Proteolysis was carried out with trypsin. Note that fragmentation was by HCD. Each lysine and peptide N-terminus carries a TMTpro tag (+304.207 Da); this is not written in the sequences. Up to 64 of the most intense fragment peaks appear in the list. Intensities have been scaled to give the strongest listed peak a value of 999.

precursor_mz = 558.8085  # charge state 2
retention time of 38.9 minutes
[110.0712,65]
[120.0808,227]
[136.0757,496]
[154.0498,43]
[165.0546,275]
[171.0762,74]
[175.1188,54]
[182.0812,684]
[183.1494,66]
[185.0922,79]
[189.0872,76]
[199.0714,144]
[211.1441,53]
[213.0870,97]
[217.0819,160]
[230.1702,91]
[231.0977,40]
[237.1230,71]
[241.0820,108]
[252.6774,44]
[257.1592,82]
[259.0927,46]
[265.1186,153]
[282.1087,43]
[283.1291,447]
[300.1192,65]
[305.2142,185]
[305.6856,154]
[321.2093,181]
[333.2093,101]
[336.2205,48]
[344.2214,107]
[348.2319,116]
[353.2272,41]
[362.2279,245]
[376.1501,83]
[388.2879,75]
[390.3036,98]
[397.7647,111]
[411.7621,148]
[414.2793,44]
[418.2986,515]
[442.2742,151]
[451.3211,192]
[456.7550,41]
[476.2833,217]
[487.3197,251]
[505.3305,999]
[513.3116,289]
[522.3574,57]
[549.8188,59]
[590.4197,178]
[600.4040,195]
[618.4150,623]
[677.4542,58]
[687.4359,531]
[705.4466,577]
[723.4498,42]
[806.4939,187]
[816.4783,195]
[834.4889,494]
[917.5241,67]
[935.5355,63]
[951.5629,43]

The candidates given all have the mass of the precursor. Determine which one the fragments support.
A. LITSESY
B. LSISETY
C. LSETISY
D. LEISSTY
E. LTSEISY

(B)

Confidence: secure, 99%
Peak labels:
136.0757  imm. Y
182.0812  y1+
189.0872  internal SE-CO
199.0714  internal SE-H2O
213.0870  internal ET-H2O
217.0819  internal SE
231.0977  internal ET
265.1186  y2-H2O+
283.1291  y2+
305.2142  whole tag
390.3036  a1+
418.2986  b1+
487.3197  b2-H2O+
505.3305  b2+
590.4197  a3+
600.4040  b3-H2O+
618.4150  b3+
677.4542  a4+
687.4359  b4-H2O+
705.4466  b4+
806.4939  a5+
816.4783  b5-H2O+
834.4889  b5+
917.5241  b6-H2O+
935.5355  b6+